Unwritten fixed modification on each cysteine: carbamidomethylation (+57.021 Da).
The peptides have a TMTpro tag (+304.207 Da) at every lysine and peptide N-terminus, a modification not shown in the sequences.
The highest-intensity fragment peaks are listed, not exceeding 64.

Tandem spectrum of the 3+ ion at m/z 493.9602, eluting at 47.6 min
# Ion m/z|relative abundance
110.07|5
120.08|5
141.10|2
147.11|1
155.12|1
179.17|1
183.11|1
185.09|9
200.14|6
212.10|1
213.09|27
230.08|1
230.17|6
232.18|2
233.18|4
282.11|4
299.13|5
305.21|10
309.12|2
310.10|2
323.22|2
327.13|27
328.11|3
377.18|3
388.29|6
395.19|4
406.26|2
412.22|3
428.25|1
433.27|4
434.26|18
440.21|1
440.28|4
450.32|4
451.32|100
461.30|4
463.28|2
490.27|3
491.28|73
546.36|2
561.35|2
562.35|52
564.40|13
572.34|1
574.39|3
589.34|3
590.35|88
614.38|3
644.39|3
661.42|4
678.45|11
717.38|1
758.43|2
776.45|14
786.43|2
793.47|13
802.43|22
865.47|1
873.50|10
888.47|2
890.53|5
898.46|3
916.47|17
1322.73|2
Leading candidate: EGVPDNIK
Reliability: high
Formula: C53[13C]14H112N12[15N]4O20; Theoretical neutral mass: 1478.8590 Da; Explained intensity: 82%; Bonds covered: 7 of 7; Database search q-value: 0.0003; Protein match: Dedicator of cytokinesis protein 4 (Dock4, A0A8I5ZNR8); Location: 1407-1414; Precursor neutral mass: 1478.859 Da; Order not fixed by the main ion series: none
What each peak is: internal-PD-CO (185.09); internal-PD (213.09); internal-DN (230.08); cleaved tag (305.21); internal-PDN (327.13); a1 (406.26); b1 (434.26); internal-PDNI (440.21); y1 (451.32); a2 (463.28); b2 (491.28); a3 (562.35); y2 (564.40); b3-H2O (572.34); b3 (590.35); y3-NH3 (661.42); y3 (678.45); y4-NH3 (776.45); y4 (793.47); b5 (802.43); y5-NH3 (873.50); a6 (888.47); y5 (890.53); b6-H2O (898.46); b6 (916.47)

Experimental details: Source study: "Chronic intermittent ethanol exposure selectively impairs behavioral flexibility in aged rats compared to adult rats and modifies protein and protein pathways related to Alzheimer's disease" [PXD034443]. Sample from Rattus norvegicus. The sample: material: hippocampus; time: aged (70 weeks old at start); tmt mix: ethanol gavage and water gavage rats; fraction: 20. Enzyme used for proteolysis: trypsin. These spectra were measured on Q Exactive HF.